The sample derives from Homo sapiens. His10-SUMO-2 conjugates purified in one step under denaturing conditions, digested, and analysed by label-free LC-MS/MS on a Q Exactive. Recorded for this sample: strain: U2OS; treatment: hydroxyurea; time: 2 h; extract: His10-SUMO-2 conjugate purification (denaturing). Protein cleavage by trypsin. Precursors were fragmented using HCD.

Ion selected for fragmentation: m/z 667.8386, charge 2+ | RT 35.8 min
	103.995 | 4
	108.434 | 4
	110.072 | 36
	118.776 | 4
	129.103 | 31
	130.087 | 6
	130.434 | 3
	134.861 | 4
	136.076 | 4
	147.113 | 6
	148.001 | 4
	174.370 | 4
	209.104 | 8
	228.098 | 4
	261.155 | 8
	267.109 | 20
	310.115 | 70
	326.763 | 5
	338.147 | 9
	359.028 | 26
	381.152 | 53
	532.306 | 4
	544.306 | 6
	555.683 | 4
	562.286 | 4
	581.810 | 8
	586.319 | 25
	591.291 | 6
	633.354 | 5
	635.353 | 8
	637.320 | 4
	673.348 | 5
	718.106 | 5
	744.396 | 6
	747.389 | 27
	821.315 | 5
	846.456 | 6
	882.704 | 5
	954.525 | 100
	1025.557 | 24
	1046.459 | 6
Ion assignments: y1 +K 147.113, y2 +N 261.155, y5 +PVE 586.319, y6 +S 673.348, y9 +PLA 954.525, y10 +A 1025.557, y11^2 +H 581.810, b2 +[Carbamyl]-EH 310.115, b3 +A 381.152, b5 +PL 591.291, y1-H2O 129.103, y1-NH3 130.087, internal HA 209.104, imm H 110.072
Proposed peptide: [Carbamyl]-EHAPLASPVENK (firm)
Modified residues: carbamylation on the N-terminus | Elemental formula: C57H91N17O20 | Theoretical neutral mass: 1333.6626 Da | Protein match: Zinc finger and BTB domain-containing protein 21 (ZBTB21, Q9ULJ3) | Location: 708-719 | Precursor neutral mass: 1333.663 Da | Residues the ladder does not order: P4-L5, P8-E10